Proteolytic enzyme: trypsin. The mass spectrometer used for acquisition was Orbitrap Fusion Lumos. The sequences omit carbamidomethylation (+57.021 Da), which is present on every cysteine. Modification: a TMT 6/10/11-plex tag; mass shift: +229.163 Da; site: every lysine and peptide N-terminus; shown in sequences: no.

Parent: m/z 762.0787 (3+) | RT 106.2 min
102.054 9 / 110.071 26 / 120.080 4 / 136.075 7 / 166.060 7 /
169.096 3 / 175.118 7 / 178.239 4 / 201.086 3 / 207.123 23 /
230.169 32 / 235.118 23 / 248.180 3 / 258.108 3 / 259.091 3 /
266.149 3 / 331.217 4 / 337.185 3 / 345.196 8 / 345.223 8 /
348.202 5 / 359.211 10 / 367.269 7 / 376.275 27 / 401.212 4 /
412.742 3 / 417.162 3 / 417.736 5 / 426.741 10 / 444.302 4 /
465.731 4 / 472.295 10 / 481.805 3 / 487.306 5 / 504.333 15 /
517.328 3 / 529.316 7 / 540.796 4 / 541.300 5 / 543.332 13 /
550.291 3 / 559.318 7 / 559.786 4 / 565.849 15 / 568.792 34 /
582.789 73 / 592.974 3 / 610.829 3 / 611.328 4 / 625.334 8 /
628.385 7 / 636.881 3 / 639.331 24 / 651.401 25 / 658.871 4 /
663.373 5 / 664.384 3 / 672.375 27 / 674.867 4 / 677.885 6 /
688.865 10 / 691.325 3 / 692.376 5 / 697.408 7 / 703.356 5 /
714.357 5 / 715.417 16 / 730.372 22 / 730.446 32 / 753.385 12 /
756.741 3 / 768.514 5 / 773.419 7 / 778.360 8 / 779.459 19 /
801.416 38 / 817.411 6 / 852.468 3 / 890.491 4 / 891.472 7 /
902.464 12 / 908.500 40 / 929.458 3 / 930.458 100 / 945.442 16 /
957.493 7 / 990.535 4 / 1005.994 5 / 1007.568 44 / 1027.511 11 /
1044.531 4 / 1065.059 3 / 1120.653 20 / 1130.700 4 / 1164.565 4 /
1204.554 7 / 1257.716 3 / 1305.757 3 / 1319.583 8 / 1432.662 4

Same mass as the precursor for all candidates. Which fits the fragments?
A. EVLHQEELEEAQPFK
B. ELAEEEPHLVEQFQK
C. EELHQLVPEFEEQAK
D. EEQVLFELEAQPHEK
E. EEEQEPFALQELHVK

Answer: B (ELAEEEPHLVEQFQK). Compare the matched b and y ions: 2 for A, 22 for B, 2 for C, 2 for D and 2 for E.

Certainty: secure
Peak annotations: 930.458 b6, 582.789 b8(2+), 1007.568 y6, 908.500 y5, 801.416 b5, 230.169 intact tag, 376.275 y1, 672.375 b4, 110.071 immonium H, 651.401 y3, 639.331 b9(2+), 207.123 int(PH-28), 235.118 int(PH), 1120.653 y7, 779.459 y4, 504.333 y2, 543.332 b3, 902.464 a6, 753.385 b11(2+), 1027.511 b7, 688.865 b10(2+), 359.211 b1, 472.295 b2, 102.054 immonium E, 891.472 y5-17, 773.419 a5, 677.885 y9(2+), 817.411 b12(2+), 487.306 y2-17, 348.202 int(PHL), 120.080 immonium F, 890.491 y5-18, 1164.565 b8, 444.302 a2, 331.217 a1, 990.535 y6-17, 258.108 int(EQ), 1257.716 y8, 201.086 int(AE), 259.091 int(EE)